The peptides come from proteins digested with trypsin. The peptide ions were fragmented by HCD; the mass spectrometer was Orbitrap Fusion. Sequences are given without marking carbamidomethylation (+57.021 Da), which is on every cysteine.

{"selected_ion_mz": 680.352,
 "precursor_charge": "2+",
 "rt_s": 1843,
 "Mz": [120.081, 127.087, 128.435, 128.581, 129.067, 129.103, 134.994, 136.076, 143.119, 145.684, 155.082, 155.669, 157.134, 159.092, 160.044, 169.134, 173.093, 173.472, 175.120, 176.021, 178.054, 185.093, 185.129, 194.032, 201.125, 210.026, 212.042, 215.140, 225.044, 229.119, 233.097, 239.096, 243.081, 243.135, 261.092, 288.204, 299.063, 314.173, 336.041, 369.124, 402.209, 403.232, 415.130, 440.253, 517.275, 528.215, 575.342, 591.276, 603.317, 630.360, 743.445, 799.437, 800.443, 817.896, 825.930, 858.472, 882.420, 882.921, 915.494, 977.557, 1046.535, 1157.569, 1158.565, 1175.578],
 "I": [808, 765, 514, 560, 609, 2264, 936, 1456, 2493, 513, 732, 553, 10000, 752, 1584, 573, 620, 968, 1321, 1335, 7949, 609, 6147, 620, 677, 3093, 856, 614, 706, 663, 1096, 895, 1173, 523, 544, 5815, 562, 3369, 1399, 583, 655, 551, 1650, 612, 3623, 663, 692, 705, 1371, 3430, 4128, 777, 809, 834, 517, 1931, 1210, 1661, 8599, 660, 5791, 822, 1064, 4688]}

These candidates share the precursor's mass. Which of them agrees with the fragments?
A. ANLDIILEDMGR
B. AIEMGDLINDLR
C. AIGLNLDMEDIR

Answer B: AIEMGDLINDLR.

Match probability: 99%
Marked peaks:
ion	m/z
y1	175.120
y2	288.204
y3	403.232
y4	517.275
y5	630.360
y6	743.445
y7	858.472
y8	915.494
y9	1046.535
y10	1175.578
b2	185.129
b3	314.173
y10-H2O	1157.569
a2	157.134
int(DL-CO)	201.125
int(IE-CO)	215.140
int(DL)	229.119
int(EM-CO)	233.097
int(EM-H2O)	243.081
int(IE)	243.135
int(EM)	261.092
y10-H2O+i	1158.565